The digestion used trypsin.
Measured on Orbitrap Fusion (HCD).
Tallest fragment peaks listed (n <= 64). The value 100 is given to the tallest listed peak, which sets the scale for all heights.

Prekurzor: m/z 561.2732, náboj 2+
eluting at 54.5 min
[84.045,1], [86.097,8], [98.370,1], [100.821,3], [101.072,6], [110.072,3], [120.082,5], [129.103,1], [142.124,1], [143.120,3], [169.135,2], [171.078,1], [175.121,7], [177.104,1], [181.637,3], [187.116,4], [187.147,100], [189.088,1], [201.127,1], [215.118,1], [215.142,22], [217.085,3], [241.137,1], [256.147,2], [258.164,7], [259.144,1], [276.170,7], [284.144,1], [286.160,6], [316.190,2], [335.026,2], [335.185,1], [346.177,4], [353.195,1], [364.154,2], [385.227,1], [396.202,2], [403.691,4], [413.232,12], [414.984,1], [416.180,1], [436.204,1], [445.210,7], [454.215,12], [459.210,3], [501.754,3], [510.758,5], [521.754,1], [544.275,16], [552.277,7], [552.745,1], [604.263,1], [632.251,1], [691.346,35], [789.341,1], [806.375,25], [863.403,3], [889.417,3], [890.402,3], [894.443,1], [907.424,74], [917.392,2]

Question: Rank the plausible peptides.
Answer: TLTDFMHTR
Posterior probability: 0.99

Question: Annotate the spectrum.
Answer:
mz,ion
86.097,imm(L/I)
110.072,imm(H)
120.082,imm(F)
175.121,y1
187.147,a2
215.142,b2
217.085,int TD
259.144,y2-NH3
276.170,y2
316.190,b3
346.177,y5²⁺
364.154,int TDF
396.202,y3-NH3
403.691,y6²⁺
413.232,y3
416.180,int FMH
445.210,y7-H2O²⁺
454.215,y7²⁺
501.754,y8-H2O²⁺
510.758,y8²⁺
544.275,y4
552.277,prec-H2O²⁺
691.346,y5
789.341,y6-NH3
806.375,y6
889.417,y7-H2O
890.402,y7-NH3
907.424,y7